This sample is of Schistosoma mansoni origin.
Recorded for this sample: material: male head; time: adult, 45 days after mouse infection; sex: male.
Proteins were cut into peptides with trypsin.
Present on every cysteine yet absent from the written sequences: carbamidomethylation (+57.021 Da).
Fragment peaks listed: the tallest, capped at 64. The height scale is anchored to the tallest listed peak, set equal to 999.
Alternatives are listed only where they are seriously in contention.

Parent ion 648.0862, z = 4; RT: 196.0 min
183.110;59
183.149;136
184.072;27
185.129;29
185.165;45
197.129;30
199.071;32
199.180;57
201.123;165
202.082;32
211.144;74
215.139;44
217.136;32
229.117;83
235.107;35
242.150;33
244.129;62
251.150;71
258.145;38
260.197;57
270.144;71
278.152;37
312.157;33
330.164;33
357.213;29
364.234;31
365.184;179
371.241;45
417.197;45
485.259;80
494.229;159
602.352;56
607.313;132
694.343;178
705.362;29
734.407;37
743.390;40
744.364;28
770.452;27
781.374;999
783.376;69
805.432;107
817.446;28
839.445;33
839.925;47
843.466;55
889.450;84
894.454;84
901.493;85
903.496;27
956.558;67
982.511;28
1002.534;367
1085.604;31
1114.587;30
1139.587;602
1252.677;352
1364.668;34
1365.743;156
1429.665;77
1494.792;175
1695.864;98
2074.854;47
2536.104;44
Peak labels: 278.152 y2; 365.184 y3; 494.229 y4; 607.313 y5; 694.343 y6; 781.374 y7; 894.454 y8; 244.129 b2; 357.213 b3; 889.450 b9; 1002.534 b10; 1139.587 b11; 1252.677 b12; 1365.743 b13; 1494.792 b14; 1695.864 b16; 839.445 b16-18(2+); 839.925 b16-17(2+); 184.072 internal NS-18; 201.123 internal SI; 202.082 internal NS; 229.117 internal DL; 251.150 internal IH; 258.145 internal TGV; 312.157 internal SLE-18; 330.164 internal SLE; 364.234 internal IHI; 417.197 internal SSLE
Sequence: KDLMSGTGVIHIIENSISSLESMK, 0.99
Mods: none
Theoretical neutral mass: 2588.3190 Da
Mass error: -1.3 ppm
Share of listed intensity explained: 71%
Cleavages seen: 15 of 23